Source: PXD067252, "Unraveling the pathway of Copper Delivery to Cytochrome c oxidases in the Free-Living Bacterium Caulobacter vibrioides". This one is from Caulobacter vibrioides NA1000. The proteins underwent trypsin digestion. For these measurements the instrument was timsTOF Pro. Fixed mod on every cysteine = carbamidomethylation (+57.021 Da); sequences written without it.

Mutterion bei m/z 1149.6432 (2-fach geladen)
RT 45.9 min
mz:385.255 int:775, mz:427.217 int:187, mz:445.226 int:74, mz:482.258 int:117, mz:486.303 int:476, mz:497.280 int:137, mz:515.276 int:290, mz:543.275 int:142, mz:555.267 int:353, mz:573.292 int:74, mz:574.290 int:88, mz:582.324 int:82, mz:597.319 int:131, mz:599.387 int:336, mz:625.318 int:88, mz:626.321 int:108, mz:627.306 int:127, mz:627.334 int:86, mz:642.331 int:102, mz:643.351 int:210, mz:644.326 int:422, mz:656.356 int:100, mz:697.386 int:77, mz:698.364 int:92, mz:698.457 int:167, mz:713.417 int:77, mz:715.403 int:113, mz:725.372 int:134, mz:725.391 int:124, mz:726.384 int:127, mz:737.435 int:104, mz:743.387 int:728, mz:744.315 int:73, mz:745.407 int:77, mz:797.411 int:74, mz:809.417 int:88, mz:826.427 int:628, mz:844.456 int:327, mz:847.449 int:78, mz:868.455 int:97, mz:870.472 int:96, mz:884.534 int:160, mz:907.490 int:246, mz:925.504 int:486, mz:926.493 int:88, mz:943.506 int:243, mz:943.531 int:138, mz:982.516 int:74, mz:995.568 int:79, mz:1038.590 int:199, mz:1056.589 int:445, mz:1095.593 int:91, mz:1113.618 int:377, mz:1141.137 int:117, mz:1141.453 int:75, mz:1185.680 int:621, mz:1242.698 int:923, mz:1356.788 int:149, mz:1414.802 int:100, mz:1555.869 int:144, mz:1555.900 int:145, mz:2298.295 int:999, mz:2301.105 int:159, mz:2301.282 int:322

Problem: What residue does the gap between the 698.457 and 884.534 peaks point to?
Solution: Between the peaks lies a gap of 186.077, matching tryptophan (W), for which the residue mass is 186.079.

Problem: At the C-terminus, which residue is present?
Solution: Arginine, i.e. R.

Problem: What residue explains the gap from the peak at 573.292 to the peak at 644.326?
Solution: The two peaks differ by 71.034; this matches alanine (A), residue mass 71.037.

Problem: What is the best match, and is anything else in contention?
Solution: ETLTQAVTVLGPGFWVLTPLR, 99%

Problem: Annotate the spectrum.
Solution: y3 (385.255) | b4-18 (427.217) | b4 (445.226) | y4 (486.303) | b5 (573.292) | y5 (599.387) | b6-18 (626.321) | b6-17 (627.306) | b6 (644.326) | y6 (698.457) | a7 (715.403) | b7-18 (725.391) | b7 (743.387) | b8-18 (826.427) | y7 (884.534) | b9-18 (925.504) | b9-17 (926.493) | b9 (943.506) | b10-18 (1038.590) | b10 (1056.589) | b11-18 (1095.593) | b11 (1113.618) | prec-17(2+) (1141.137) | y10 (1185.680) | y11 (1242.698) | y14 (1555.900) | prec (2298.295)

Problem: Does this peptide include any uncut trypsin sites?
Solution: Zero.

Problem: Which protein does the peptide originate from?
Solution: SURF1-like protein (CCNA_01847, A0A0H3CAG2), residues 85 to 105.

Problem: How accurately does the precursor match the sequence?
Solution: m/z calculated: 1149.6465. Resulting error: -2.8 ppm.

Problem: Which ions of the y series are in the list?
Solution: y3, y4, y5, y6, y7, y10, y11 and y14.